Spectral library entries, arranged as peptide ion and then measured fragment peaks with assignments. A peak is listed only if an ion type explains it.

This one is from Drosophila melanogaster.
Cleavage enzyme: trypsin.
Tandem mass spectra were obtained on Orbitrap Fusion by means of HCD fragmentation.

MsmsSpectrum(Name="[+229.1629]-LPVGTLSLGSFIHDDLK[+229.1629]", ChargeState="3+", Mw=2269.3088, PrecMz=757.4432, peaks=[(120.081, 285, "F immonium"), (201.123, 72, "internal-LS"), (230.170, 813, "intact tag"), (253.093, 140, "internal-HD"), (254.150, 68, "internal-PVG"), (315.259, 375, "a1"), (343.254, 626, "b1"), (355.197, 68, "internal-PVGT"), (368.120, 88, "internal-HDD"), (376.275, 578, "y1"), (428.739, 607, "y5 2+"), (481.203, 64, "internal-IHDD"), (485.282, 76, "y6 2+"), (489.359, 755, "y2"), (539.375, 186, "b3"), (596.397, 157, "b4"), (604.386, 568, "y3"), (630.842, 69, "y9 2+"), (679.434, 122, "b5-H2O"), (697.444, 416, "b5"), (719.413, 936, "y4"), (810.528, 282, "b6"), (856.472, 1000, "y5"), (879.550, 242, "b7-H2O"), (897.560, 386, "b7"), (964.538, 109, "y16 2+"), (969.556, 231, "y6"), (992.634, 61, "b8-H2O"), (1010.644, 95, "b8"), (1067.665, 133, "b9"), (1116.623, 88, "y7"), (1136.686, 155, "b10-H2O"), (1154.697, 259, "b10"), (1203.656, 84, "y8"), (1260.678, 201, "y9"), (1273.772, 74, "a11"), (1283.755, 96, "b11-H2O"), (1301.766, 134, "b11"), (1414.849, 78, "b12"), (1460.793, 72, "y11")])
How sure: confident, 99%

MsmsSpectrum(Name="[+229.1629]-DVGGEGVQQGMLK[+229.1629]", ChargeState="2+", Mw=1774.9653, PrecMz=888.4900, peaks=[(230.170, 944, "intact tag"), (257.124, 34, "internal-QQ"), (345.197, 1000, "b1"), (376.275, 803, "y1"), (416.270, 290, "a2"), (444.265, 380, "b2"), (489.359, 444, "y2"), (501.287, 258, "b3"), (530.313, 42, "a4"), (558.308, 223, "b4"), (620.400, 165, "y3"), (659.356, 221, "a5"), (677.422, 638, "y4"), (687.351, 462, "b5"), (716.375, 28, "a6"), (744.372, 625, "b6"), (788.453, 136, "y5-NH3"), (805.480, 335, "y5"), (815.446, 310, "a7"), (843.441, 520, "b7"), (879.485, 136, "p-H2O 2+"), (879.980, 246, "p-NH3 2+"), (916.512, 161, "y6-NH3"), (933.540, 310, "y6"), (943.505, 82, "a8"), (971.499, 416, "b8"), (1032.607, 70, "y7"), (1071.562, 60, "a9"), (1089.628, 269, "y8"), (1099.557, 246, "b9"), (1156.579, 266, "b10"), (1218.671, 49, "y9"), (1259.623, 94, "a11"), (1270.593, 27, "b11-NH3"), (1275.694, 85, "y10"), (1287.619, 233, "b11"), (1315.692, 30, "y11-NH3"), (1332.713, 234, "y11"), (1372.713, 30, "a12"), (1400.704, 121, "b12"), (1431.781, 138, "y12")])
How sure: confident, 99%

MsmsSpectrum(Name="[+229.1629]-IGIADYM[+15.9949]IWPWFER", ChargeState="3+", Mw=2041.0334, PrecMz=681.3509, peaks=[(120.081, 203, "F immonium"), (136.076, 491, "Y immonium"), (159.092, 401, "W immonium"), (175.119, 247, "y1"), (230.170, 555, "intact tag"), (256.144, 111, "internal-WP-CO"), (284.139, 154, "internal-WP"), (315.259, 68, "a1"), (343.254, 132, "b1"), (400.275, 120, "b2"), (451.229, 87, "y3"), (513.359, 197, "b3"), (584.396, 128, "b4"), (637.309, 133, "y4"), (699.423, 1000, "b5"), (717.333, 87, "y5-NH3"), (734.361, 820, "y5"), (834.490, 110, "a6"), (862.487, 503, "b6"), (920.440, 302, "y6"), (945.523, 147, "b7-CH4SO"), (1009.521, 224, "b7"), (1033.524, 141, "y7")])
How sure: confident, 99%

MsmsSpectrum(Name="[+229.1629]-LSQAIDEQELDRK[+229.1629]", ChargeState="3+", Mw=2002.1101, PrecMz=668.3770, peaks=[(216.098, 68, "internal-SQ"), (229.119, 30, "internal-ID"), (230.170, 1000, "intact tag"), (240.098, 34, "internal-EQ-H2O"), (245.077, 52, "internal-DE"), (258.109, 34, "internal-EQ"), (266.692, 415, "y2 2+"), (287.135, 68, "internal-SQA"), (315.260, 201, "a1"), (343.255, 271, "b1"), (376.276, 258, "y1"), (380.748, 100, "y4 2+"), (430.287, 132, "b2"), (509.299, 119, "y6 2+"), (515.351, 95, "y2-NH3"), (530.351, 48, "a3"), (532.378, 125, "y2"), (558.346, 220, "b3"), (564.816, 36, "y7-H2O 2+"), (565.317, 38, "y7-H2O 2+ iso1"), (573.821, 281, "y7 2+"), (574.322, 308, "y7 2+ iso1"), (601.389, 48, "a4"), (629.383, 331, "b4"), (662.709, 64, "p-NH3 3+"), (723.395, 36, "y10 2+"), (742.468, 135, "b5"), (743.467, 149, "y4-NH3"), (830.942, 113, "y12 2+"), (857.496, 275, "b6"), (872.507, 47, "y5-NH3"), (986.539, 77, "b7"), (1244.643, 34, "y8-NH3"), (1261.663, 36, "y8"), (1262.666, 38, "y8 iso1")])
How sure: confident, 99%

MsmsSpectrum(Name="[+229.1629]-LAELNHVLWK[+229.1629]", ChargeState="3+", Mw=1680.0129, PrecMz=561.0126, peaks=[(159.092, 13, "W immonium"), (209.140, 37, "internal-HV-CO"), (224.114, 23, "internal-NH-CO"), (230.170, 141, "intact tag"), (237.134, 25, "internal-HV"), (252.109, 14, "internal-NH"), (315.259, 22, "a1"), (343.254, 54, "b1"), (376.275, 322, "y1"), (414.291, 58, "b2"), (445.258, 15, "b6-H2O 2+"), (445.749, 94, "b6-NH3 2+"), (454.263, 271, "b6 2+"), (495.283, 13, "b7-NH3 2+"), (503.797, 38, "b7 2+"), (515.339, 28, "a3"), (543.334, 237, "b3"), (545.326, 12, "y2-NH3"), (628.425, 26, "a4"), (656.418, 236, "b4"), (675.439, 674, "y3"), (742.466, 91, "a5"), (752.451, 12, "b5-H2O"), (770.461, 1000, "b5"), (774.507, 167, "y4"), (879.526, 26, "a6"), (890.493, 46, "b6-NH3"), (907.520, 45, "b6"), (911.567, 13, "y5")])
How sure: confident, 99%